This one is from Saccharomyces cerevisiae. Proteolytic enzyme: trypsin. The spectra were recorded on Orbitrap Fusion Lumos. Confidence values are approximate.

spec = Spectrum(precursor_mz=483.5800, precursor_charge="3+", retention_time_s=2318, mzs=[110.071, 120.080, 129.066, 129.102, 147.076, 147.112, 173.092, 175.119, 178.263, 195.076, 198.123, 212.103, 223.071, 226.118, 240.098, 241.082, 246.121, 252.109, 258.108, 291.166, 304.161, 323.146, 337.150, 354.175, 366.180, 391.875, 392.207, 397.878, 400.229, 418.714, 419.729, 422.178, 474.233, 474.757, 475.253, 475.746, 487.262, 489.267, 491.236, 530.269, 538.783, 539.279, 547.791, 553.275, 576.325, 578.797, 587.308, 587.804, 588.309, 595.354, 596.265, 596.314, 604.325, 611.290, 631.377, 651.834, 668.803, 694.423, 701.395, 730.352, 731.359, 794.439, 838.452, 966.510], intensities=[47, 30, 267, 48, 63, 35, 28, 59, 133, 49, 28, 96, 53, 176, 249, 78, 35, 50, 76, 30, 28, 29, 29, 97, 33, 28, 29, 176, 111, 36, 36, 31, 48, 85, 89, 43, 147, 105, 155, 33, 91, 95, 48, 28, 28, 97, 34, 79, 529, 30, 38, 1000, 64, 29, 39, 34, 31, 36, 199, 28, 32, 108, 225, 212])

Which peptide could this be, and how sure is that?
EQPQQHITSPQR
Match confidence: secure
Not ruled out: -

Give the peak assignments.
596.314 [y10^2], 588.309 [y5], 240.098 [b2-H2O], 838.452 [y7], 966.510 [y8], 701.395 [y6], 397.878 [y10^3], 226.118 [internal QP], 491.236 [internal PQQH], 487.262 [y4], 400.229 [y3], 354.175 [internal QPQ], 539.279 [y9-NH3^2], 538.783 [y9-H2O^2], 474.757 [y8-H2O^2], 587.804 [y10-NH3^2], 241.082 [b2-NH3], 258.108 [b2], 175.119 [y1], 547.791 [y9^2], 110.071 [Imm-H], 419.729 [y7^2], 651.834 [y11-NH3^2], 587.308 [y10-H2O^2], 337.150 [b3-H2O], 198.123 [internal QP-CO]